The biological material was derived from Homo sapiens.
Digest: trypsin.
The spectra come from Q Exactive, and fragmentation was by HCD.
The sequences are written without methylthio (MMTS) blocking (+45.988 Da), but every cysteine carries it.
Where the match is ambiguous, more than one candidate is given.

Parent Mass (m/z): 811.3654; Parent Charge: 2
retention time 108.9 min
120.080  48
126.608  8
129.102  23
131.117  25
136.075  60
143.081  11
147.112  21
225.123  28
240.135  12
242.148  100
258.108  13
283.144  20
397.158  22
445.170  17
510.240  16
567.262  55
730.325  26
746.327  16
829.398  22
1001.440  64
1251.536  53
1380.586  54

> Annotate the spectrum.
y1 147.11; y3 397.16; y4 510.24; y5 567.26; y6 730.33; y7 829.40; y9 1001.44; y11 1251.54; y12 1380.59; b2 242.15; y1-H2O 129.10; b2-NH3 225.12; int. QE 258.11; imm(Y) 136.08

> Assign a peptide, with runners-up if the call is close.
IQESYGDVYGICTK (99%)

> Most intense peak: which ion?
m/z 242.148 is b2: the first 2 residues (IQ), charge 1+.

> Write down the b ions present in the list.
b2.

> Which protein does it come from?
Plasma membrane calcium-transporting ATPase 1 (ATP2B1, P20020), residues 49 to 62.